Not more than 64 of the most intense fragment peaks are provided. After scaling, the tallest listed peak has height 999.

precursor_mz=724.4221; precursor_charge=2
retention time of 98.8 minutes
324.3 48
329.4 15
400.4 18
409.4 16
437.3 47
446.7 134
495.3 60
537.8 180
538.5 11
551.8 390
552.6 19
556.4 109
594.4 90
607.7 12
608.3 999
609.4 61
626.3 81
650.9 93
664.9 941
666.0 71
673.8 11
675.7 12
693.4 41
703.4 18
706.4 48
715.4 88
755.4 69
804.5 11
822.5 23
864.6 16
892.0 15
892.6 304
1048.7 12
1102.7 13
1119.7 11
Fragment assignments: y5 at 556.4 | y6 +H at 693.4 | y7 +E at 822.5 | b4 at 626.3 | b5 +E at 755.4 | b6 +H at 892.6 | b6++ at 446.7 | b7++ +P at 495.3 | b8++ +I at 551.8 | b10++ +LL at 664.9 | b4-H2O or b9++ at 608.3 | p-H2O++ at 715.4
Proposed sequence: [+229.1629]-VAPEEHPILLT
Match confidence: confident, 99%
Lower-ranked matches: none in contention
PTMs: a TMT 6/10/11-plex tag on the N-terminus | Error: +0.8 ppm | Explained intensity: 79% | Bond coverage: 6 of 10 | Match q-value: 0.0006 | Protein: Actin 2 (PAPYR_5869, A0ABQ8UGT6) | Protein positions: 183-193 | Organism: Paratrimastix pyriformis | Neutral mass: 1446.830 Da | Specificity: one end was not made by the enzyme

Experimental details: This sample is of Paratrimastix pyriformis origin. The sample: material: cells; tmt channels: differential centrifugation subcellular fractions (LOPIT). Proteolysis: trypsin. Spectra were recorded on Orbitrap Fusion using CID fragmentation. Low-resolution MS/MS; allow 0.5 m/z on fragment masses.